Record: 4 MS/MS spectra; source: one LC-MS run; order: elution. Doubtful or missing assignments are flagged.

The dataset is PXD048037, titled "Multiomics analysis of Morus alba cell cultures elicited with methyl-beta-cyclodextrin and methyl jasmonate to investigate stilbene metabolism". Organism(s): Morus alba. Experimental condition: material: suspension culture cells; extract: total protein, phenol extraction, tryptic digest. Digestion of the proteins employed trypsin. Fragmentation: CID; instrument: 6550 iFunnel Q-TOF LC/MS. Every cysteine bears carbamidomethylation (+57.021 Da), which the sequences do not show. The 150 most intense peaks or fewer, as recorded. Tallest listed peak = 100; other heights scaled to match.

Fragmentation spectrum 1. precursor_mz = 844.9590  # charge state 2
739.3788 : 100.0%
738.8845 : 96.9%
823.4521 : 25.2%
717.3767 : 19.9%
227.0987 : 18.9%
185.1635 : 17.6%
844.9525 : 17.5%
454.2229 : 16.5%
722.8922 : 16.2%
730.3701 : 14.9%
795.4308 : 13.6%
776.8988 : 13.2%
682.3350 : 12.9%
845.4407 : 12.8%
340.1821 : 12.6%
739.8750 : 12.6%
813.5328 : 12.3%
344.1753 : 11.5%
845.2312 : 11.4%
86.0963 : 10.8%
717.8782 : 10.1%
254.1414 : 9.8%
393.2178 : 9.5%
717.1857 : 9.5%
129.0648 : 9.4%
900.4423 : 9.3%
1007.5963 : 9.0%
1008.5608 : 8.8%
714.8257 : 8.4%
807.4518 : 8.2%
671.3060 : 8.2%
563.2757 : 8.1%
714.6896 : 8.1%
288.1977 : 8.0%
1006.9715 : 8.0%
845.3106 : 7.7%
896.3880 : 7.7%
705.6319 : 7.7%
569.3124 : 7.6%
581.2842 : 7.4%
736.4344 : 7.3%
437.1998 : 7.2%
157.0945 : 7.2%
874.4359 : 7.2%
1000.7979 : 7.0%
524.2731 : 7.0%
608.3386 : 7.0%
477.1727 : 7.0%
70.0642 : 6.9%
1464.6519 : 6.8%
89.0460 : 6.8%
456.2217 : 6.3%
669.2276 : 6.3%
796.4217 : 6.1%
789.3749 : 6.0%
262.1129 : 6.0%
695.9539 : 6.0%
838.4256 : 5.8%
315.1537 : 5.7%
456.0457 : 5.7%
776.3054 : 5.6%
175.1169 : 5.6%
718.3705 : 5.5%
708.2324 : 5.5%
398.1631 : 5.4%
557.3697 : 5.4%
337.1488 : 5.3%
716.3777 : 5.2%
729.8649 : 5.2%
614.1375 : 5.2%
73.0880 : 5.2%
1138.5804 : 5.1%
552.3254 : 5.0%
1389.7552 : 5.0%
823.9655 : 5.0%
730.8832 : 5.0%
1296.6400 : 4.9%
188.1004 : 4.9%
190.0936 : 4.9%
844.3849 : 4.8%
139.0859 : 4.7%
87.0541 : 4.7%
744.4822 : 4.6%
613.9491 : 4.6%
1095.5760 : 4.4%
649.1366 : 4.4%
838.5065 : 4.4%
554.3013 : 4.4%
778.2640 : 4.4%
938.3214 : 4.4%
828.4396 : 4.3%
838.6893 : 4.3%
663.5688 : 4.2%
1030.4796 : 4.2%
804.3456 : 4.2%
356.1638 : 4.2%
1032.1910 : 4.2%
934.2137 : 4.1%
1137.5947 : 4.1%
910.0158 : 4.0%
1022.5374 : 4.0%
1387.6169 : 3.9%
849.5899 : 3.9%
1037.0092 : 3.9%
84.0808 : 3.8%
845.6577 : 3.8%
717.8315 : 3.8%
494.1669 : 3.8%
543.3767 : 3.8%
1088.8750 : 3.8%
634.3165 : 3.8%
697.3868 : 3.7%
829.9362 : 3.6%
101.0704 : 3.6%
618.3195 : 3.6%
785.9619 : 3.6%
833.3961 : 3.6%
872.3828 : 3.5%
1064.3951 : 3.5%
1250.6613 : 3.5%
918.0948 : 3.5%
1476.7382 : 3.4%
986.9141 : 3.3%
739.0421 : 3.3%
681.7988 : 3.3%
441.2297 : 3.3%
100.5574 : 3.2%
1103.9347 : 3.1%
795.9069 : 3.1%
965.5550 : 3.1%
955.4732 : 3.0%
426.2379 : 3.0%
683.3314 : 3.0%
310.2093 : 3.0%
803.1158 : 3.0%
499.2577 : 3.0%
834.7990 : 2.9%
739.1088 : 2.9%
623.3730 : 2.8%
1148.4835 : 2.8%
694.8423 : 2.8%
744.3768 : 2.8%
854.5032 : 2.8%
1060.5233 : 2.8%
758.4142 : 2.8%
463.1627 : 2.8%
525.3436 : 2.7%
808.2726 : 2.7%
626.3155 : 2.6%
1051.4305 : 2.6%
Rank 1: VLPELNGK[Carbamyl]LTGMAFR
Match confidence: 55%
Not ruled out: none in contention
Peak labels: 70.0642 imm P, 86.0963 imm L/I, 87.0541 imm N, 175.1169 y1, 185.1635 a2, 310.2093 b3, 393.2178 y3, 524.2731 y4, 581.2842 y5, 682.3350 y6, 730.3701 y13-NH3++, 738.8845 y13++, 795.4308 y7, 1007.5963 b9, 1137.5947 y10, 1250.6613 y11, 1476.7382 y13

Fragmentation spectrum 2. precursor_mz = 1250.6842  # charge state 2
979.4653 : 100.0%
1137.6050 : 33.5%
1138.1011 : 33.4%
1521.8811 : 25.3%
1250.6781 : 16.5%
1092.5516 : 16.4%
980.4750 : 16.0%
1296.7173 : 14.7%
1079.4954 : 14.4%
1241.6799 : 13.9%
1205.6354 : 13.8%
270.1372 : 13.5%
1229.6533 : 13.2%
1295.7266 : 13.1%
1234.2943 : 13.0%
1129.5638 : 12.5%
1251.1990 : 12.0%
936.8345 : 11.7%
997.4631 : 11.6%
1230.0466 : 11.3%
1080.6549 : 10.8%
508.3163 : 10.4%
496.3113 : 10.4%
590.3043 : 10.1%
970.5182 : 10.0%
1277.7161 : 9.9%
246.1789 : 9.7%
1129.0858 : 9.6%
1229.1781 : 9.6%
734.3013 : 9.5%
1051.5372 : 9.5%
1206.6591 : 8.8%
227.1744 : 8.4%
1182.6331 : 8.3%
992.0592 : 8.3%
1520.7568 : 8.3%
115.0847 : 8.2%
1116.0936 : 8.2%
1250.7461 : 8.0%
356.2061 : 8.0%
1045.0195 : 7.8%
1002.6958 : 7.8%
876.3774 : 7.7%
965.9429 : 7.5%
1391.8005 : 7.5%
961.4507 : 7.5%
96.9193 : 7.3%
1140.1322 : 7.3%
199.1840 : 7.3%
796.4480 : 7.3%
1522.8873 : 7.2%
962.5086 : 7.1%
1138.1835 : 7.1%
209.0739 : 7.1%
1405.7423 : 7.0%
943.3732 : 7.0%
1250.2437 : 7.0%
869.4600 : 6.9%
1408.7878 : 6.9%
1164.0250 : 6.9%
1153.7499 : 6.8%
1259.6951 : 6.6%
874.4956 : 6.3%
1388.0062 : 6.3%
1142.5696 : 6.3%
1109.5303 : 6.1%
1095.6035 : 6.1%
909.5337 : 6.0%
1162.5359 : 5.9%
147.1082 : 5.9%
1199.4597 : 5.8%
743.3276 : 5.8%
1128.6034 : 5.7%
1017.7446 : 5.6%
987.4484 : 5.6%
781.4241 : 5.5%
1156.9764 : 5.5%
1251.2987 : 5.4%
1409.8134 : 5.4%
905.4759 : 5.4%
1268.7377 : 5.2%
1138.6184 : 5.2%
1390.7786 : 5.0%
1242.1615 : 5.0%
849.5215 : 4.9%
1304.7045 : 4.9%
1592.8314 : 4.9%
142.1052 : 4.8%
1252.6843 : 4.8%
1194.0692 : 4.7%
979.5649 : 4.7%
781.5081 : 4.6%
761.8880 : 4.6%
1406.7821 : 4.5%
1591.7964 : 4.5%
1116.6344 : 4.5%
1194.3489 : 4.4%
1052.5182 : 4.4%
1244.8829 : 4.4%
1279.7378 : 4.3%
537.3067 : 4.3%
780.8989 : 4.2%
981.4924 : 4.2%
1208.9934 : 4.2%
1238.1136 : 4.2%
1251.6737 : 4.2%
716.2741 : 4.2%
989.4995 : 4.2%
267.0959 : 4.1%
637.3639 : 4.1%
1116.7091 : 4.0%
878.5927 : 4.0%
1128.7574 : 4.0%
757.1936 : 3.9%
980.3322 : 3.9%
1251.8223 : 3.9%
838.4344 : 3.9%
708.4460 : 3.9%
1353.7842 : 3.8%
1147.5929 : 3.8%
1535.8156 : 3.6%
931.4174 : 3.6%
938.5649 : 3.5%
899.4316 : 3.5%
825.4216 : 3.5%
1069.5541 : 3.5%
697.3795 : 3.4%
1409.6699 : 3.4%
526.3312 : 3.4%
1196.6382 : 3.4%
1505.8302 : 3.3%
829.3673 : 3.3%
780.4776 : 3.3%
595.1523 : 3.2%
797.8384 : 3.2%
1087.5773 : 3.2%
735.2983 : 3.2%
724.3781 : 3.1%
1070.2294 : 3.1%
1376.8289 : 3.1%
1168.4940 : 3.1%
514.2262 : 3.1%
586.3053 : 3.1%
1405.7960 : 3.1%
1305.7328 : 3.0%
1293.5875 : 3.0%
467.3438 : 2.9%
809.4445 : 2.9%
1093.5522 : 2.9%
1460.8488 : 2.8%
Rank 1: no peptide assigned

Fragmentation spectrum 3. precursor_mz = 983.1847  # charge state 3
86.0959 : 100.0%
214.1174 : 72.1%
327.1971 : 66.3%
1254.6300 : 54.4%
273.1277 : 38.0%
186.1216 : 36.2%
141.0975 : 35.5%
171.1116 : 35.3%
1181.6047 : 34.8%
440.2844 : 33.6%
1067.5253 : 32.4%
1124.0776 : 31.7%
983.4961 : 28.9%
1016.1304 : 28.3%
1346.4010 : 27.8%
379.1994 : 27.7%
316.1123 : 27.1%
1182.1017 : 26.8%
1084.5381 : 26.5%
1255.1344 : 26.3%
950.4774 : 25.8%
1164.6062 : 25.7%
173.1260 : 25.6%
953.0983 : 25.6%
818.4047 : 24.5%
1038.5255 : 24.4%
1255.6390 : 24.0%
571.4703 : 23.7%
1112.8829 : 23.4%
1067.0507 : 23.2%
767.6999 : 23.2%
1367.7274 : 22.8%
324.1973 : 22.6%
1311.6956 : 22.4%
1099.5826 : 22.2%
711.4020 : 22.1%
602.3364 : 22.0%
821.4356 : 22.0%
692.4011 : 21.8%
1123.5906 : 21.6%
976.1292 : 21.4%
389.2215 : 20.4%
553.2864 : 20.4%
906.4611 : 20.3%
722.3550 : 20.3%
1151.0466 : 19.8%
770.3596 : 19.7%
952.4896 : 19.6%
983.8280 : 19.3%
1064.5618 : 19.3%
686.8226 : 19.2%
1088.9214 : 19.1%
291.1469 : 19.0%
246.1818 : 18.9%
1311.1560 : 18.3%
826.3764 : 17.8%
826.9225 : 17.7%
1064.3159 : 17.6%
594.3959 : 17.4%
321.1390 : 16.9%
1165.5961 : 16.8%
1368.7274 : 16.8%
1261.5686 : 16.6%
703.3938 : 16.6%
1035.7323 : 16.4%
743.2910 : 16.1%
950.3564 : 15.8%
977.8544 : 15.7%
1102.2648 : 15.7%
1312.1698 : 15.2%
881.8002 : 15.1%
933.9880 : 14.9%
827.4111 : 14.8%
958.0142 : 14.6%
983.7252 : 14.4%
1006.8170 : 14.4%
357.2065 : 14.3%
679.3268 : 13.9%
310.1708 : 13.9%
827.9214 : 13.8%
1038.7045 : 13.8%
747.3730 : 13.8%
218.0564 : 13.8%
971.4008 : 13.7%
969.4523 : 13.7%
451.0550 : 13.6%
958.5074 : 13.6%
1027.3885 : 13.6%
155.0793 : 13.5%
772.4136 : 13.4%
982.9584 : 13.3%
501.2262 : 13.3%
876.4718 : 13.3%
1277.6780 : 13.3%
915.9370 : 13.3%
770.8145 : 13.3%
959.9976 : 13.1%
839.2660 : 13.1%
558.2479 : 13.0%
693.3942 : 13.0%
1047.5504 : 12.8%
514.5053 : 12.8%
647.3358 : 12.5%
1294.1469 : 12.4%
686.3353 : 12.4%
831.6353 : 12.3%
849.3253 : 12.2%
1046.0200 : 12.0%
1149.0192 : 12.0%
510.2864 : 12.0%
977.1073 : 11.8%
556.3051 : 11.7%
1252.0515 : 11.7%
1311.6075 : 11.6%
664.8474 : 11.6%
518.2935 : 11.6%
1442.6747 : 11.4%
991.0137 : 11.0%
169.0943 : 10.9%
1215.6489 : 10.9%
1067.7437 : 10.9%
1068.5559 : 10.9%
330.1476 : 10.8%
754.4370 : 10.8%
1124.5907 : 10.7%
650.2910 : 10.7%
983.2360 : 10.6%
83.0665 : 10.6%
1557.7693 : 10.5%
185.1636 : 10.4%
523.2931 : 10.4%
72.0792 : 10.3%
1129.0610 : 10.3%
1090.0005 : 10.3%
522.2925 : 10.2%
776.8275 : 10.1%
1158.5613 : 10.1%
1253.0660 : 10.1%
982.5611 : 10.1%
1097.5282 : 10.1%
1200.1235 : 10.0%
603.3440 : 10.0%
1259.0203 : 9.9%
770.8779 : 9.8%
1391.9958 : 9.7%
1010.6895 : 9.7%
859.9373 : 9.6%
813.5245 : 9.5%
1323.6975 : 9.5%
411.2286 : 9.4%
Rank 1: NVLIFDLGGGTFDVSLLTIEEGIFEVK with a sodium ion in place of a proton (+21.982 Da); the site is not settled
Match confidence: 40%
Not ruled out: none in contention
Peak labels: 72.0792 imm V, 86.0959 imm L/I, 186.1216 a2, 214.1174 b2, 246.1818 y2, 310.1708 b3-NH3, 316.1123 internal-EEG, 327.1971 b3, 357.2065 y3-H2O, 411.2286 y7++, 440.2844 b4, 522.2925 y4, 692.4011 y6, 821.4356 y7, 950.4774 y8, 1038.5255 y19++, 1067.0507 y20++, 1123.5906 y21++, 1164.6062 y10, 1254.6300 y23++, 1255.1344 y23++ isotope, 1255.6390 y23++ 2nd isotope, 1277.6780 y11, 1311.1560 y24++, 1367.7274 y25++, 1557.7693 b15

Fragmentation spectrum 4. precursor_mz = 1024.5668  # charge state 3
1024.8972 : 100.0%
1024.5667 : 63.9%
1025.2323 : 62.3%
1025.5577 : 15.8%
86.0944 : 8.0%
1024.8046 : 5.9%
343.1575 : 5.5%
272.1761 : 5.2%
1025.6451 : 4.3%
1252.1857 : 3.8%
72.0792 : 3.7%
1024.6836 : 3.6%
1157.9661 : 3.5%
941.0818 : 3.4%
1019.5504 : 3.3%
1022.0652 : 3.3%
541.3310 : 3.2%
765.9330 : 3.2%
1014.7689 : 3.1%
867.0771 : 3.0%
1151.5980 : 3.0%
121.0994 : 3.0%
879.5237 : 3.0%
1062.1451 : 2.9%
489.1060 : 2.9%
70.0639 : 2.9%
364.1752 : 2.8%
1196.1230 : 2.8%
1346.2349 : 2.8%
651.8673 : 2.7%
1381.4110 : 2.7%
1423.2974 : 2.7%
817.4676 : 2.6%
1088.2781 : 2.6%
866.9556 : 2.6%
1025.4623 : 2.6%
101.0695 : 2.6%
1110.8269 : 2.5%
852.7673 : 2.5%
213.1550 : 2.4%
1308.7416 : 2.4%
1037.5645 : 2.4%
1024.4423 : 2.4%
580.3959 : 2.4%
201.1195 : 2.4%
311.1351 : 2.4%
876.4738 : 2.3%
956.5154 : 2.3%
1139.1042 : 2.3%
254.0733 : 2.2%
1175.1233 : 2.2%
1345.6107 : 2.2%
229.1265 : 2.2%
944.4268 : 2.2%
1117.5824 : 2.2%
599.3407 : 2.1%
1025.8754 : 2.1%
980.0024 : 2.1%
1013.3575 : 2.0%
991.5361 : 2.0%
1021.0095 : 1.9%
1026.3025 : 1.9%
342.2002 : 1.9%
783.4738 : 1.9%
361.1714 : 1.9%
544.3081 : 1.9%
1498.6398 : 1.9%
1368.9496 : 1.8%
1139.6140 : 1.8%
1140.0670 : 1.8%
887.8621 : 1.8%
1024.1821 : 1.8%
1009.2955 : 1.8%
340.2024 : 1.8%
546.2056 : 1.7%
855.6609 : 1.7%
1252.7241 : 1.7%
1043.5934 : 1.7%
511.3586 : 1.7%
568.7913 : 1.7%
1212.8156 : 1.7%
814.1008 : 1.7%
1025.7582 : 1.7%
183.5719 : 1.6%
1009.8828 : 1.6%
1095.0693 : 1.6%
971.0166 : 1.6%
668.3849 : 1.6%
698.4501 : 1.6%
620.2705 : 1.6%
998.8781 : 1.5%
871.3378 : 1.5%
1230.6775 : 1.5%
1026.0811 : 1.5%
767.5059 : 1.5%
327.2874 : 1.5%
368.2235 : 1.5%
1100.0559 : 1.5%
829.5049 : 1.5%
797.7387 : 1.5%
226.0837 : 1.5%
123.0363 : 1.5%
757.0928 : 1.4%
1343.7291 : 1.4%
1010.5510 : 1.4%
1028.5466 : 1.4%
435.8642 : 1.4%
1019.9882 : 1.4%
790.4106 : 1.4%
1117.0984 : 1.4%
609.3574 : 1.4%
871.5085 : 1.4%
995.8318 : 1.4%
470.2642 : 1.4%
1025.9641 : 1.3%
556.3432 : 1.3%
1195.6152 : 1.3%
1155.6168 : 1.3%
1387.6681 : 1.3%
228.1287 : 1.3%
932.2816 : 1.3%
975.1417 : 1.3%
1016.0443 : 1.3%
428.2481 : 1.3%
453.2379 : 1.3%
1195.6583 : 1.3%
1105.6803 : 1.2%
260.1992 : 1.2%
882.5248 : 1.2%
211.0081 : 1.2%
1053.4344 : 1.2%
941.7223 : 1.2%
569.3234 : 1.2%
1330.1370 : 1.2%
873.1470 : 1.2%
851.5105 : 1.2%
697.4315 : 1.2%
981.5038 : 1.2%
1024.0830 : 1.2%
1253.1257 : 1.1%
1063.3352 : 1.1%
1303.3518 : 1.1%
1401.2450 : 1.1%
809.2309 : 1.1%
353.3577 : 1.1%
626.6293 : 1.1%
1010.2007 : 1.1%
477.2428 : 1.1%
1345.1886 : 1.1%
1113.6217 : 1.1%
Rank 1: unknown